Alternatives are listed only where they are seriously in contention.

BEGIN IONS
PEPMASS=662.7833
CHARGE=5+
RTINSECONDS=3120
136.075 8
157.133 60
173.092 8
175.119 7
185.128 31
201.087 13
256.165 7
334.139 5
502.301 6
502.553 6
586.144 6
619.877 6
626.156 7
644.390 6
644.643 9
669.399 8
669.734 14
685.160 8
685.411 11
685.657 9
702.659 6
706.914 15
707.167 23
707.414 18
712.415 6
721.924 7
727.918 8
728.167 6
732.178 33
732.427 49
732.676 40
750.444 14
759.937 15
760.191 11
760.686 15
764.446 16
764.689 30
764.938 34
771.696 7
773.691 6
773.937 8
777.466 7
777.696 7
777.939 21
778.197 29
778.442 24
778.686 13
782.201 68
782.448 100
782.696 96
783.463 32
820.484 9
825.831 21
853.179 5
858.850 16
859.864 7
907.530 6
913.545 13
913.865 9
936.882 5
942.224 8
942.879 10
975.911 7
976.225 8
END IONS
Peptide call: ALAETSYVKVLEHVVRVNARVRIAYPSLR - 90%
Modifications: none | Elemental formula: C149H249N45O40 | Protein's organism: Homo sapiens | Neutral mass: 3308.880 Da
Annotated peaks:
- immonium Y, 136.075
- a2, 157.133
- y1, 175.119
- b2, 185.128
- b3, 256.165
- y17+++, 669.399
- y17+++ M+1, 669.734
- y18+++, 712.415
- y21+++, 825.831
- y22+++, 858.850
- y24+++, 942.224

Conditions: Sample from Homo sapiens. Digestion of the proteins employed trypsin. Fragmentation used: HCD.